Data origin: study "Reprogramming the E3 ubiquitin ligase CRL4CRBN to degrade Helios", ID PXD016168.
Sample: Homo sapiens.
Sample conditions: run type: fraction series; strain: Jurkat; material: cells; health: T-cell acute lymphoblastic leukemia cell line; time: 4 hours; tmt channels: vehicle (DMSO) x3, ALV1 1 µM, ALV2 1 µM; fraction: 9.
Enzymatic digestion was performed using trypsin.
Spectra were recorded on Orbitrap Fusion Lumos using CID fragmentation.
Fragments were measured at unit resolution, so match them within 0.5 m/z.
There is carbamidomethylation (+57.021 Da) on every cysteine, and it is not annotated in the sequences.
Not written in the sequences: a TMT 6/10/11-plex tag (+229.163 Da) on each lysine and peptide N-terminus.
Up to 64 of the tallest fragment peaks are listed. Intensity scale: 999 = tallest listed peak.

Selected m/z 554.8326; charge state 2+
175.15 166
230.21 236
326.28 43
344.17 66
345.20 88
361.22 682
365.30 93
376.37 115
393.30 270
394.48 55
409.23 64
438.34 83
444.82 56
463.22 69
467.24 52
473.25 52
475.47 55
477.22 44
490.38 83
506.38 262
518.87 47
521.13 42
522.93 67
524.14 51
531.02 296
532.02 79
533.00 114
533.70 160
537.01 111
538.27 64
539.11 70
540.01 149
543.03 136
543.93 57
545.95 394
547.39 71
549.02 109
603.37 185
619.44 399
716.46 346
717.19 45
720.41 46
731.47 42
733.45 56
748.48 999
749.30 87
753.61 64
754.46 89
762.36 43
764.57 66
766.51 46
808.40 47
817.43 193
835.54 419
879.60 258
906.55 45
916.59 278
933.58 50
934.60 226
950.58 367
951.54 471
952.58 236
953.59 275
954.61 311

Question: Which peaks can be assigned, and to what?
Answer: {"748.48": "b4", "361.22": "y3", "835.54": "b5", "619.44": "b3", "545.95": "parent-H2O^2+", "716.46": "y6", "916.59": "b6-H2O", "393.30": "b1", "506.38": "b2", "934.60": "b6", "817.43": "b5-H2O", "603.37": "y5", "175.15": "y1", "365.30": "a1", "749.30": "b4 isotope", "490.38": "y4", "344.17": "y3-NH3", "394.48": "b1 isotope", "473.25": "y4-NH3", "906.55": "a6"}

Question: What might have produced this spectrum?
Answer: YLIESVR (99%)

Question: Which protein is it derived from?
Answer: Progesterone-induced-blocking factor 1 (PIBF1, Q8WXW3), residues 628 to 634.